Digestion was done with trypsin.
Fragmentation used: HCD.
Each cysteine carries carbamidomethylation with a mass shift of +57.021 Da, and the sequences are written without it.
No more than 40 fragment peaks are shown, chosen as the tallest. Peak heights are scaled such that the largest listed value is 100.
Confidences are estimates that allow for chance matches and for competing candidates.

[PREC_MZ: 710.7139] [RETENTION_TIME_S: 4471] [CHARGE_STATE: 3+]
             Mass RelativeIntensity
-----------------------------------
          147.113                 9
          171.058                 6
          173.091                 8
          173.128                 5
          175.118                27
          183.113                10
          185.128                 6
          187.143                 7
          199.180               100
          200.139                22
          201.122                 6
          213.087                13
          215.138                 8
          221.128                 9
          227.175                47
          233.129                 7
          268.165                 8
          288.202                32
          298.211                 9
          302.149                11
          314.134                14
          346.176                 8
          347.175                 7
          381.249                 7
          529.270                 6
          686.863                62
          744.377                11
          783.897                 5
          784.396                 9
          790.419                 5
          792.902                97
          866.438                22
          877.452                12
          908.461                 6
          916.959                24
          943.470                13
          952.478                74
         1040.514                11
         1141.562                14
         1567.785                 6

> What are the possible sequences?
LIATFPDTLTYSAYRELR
Chance of being right: 0.99

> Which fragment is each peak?
175.118 y1, 288.202 y2, 529.270 y8^2+, 686.863 y11^2+, 744.377 y12^2+, 792.902 y13^2+, 866.438 y14^2+, 916.959 y15^2+, 952.478 y16^2+, 227.175 b2, 298.211 b3, 790.419 y6-NH3, 877.452 y7-NH3, 1040.514 y8-NH3, 1141.562 y9-NH3, 783.897 y13-H2O^2+, 784.396 y13-NH3^2+, 943.470 y16-H2O^2+, 381.249 b4-H2O, 199.180 a2, 173.091 internal AT, 185.128 internal IA, 187.143 internal TL-CO, 213.087 internal PD, 215.138 internal TL, 314.134 internal PDT, 346.176 internal TFP

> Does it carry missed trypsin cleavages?
Cleavage was missed after R15, for a total of 1.

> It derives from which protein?
Integrin alpha-6 (ITGA6, P23229), residues 739 to 756.

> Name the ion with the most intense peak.
Peak m/z 199.180 -> a2: the first 2 residues (LI), charge 1+, minus CO.